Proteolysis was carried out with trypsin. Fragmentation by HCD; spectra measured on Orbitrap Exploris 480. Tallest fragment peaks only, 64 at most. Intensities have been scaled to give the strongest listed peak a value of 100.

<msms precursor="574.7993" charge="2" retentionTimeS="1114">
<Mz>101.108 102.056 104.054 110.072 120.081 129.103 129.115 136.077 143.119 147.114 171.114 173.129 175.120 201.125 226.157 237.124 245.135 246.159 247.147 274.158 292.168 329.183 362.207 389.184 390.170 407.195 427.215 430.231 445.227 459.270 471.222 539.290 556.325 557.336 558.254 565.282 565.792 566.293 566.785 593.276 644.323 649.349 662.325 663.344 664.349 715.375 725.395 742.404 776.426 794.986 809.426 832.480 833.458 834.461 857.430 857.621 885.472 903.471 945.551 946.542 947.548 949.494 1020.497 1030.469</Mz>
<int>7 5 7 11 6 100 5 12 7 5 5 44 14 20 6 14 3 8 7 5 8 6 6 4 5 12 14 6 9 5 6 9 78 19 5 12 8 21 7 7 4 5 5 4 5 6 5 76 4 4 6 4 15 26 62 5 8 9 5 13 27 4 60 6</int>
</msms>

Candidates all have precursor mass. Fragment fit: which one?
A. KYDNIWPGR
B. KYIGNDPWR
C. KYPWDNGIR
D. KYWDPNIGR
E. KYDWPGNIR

Answer: E

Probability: 99%
Explained peaks:
ion	m/z
y5	556.325
y6	742.404
y7	857.430
y8	1020.497
y1	175.120
b3	407.195
imm(Y)	136.077
a4	565.282
b2	292.168
precursor-18^2	565.792
a1	101.108
b4	593.276
b2-18	274.158
imm(R)	129.115
b3-17	390.170
y4	459.270
b3-18	389.184